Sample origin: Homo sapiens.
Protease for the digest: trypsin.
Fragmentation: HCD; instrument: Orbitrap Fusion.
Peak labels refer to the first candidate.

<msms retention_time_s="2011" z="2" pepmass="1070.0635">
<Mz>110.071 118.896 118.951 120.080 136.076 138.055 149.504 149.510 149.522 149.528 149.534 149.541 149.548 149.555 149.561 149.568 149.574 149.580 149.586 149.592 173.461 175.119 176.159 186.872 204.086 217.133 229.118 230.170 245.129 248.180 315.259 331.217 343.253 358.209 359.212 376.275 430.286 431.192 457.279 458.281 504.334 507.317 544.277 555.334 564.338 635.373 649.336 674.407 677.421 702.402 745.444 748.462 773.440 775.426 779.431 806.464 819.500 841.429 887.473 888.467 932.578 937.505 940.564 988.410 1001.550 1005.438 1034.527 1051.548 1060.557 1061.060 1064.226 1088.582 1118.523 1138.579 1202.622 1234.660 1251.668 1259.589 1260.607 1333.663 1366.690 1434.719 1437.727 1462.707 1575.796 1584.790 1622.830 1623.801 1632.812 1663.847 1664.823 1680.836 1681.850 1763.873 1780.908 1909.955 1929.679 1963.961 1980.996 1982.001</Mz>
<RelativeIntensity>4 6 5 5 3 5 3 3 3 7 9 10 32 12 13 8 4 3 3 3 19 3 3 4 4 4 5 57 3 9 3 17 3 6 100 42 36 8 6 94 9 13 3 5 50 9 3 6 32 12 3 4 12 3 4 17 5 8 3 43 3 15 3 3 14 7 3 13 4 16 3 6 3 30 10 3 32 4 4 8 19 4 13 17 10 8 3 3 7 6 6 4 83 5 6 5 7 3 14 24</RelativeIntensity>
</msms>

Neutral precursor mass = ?
Applying (m/z − 1.00728) × 2 yields 2138.112 Da.

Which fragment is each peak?
y1 376.275 | y2 507.317 | y3 564.338 | y4 677.421 | y5 806.464 | y6 937.505 | y7 1051.548 | y8 1138.579 | y9 1251.668 | y10 1366.690 | y11 1437.727 | y12 1584.790 | y13 1681.850 | y13^2+ 841.429 | y14 1780.908 | b1 359.212 | b2 458.281 | b3 555.334 | b4 702.402 | b5 773.440 | b6 888.467 | b7 1001.550 | b8 1088.582 | b9 1202.622 | b10 1333.663 | b11 1462.707 | b12 1575.796 | b13 1632.812 | y7-17 1034.527 | y13-18 1663.847 | y13-17 1664.823 | a1 331.217 | a2 430.286 | a4 674.407 | a5 745.444 | a11 1434.719 | precursor-18^2+ 1061.060 | internal-PF-28 217.133 | internal-DL 229.118 | internal-PF 245.129 | internal-PFAD 431.192 | internal-PFADL 544.277 | F immonium 120.080 | tag ion 230.170

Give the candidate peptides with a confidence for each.
(tmt)-EVPFADLSNMEIGMK(tmt) (high, 99%)

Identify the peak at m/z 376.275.
m/z 376.275 is labelled y1, which refers to the last residue (K), charge 1+.

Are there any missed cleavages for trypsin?
No missed cleavages.

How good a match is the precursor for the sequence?
Theory gives m/z 1070.0651; the error is then -1.5 ppm.

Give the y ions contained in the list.
y1, y2, y3, y4, y5, y6, y7, y8, y9, y10, y11, y12, y13 and y14.